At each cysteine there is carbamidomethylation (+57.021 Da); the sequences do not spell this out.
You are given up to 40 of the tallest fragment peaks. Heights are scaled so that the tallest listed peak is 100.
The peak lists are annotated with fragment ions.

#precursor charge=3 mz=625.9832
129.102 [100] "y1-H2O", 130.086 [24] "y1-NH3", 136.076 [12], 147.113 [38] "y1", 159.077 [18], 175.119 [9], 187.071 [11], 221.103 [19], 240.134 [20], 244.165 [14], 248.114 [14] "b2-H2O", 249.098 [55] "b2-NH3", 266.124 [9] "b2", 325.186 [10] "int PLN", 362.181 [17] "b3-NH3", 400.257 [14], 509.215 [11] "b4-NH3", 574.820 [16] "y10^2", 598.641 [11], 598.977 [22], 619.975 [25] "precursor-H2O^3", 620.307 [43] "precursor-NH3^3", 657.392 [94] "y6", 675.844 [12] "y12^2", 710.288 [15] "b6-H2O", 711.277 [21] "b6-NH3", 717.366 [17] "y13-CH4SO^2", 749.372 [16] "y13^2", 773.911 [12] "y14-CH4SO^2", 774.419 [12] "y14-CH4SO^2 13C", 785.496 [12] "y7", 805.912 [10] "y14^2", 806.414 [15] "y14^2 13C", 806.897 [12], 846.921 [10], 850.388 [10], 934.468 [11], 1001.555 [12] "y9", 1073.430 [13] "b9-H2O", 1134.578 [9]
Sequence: QHIM[Oxidation]SDFSEKPLNSVK (99%)
Elemental formula: C81H130N22O27S | Mass error: +4.3 ppm | Bond coverage: 8 of 15 | Protein: Peptidase S1 domain-containing protein (A0A7M7HGU3) | Residues: 642-657 | Protein's organism: Nasonia vitripennis

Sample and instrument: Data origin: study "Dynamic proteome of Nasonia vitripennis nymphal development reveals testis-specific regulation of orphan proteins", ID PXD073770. Sampled organism(s): Nasonia vitripennis. Digest: trypsin. The instrument in this experiment was Q Exactive HF.